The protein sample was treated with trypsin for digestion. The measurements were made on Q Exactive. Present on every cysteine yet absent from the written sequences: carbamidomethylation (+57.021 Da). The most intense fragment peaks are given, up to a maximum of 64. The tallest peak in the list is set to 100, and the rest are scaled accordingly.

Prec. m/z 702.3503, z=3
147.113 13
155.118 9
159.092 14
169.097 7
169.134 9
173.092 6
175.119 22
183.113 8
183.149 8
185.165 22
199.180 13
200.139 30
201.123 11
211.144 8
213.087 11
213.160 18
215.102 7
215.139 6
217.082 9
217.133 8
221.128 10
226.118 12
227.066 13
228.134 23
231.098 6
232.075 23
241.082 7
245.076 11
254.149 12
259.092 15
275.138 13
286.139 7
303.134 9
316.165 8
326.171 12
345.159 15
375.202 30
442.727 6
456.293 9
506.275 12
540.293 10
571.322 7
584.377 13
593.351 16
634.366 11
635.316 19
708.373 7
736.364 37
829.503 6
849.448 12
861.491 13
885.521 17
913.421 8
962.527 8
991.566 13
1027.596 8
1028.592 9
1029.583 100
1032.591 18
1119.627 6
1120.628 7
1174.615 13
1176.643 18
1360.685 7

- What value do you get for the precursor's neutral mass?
  2104.029 Da, found by subtracting 1.00728 from the m/z and multiplying the difference by 3.

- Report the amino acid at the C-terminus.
  Arginine, symbol R.

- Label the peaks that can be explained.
  - y1 +R, 175.119
- y4 +MVT, 506.275
- y5 +E, 635.316
- y6 +T, 736.364
- y7 +L, 849.448
- y8 +L, 962.527
- y10 +PD, 1174.615
- y11 +W, 1360.685
- b2 +ED, 245.076
- b2-H2O, 227.066
- b7-H2O, 913.421
- a2, 217.082
- internal PDL, 326.171
- internal PQKW, 540.293
- immonium W, 159.092

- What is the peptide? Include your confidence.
  EDFPQKWPDLLTEMVTR
Probability: 99%
Likely interfering peptide: NLFPANLVAAAFR (2+), giving b2 228.134, b3 375.202, y6 634.366, y8 861.491, y10 1029.583, y11 1176.643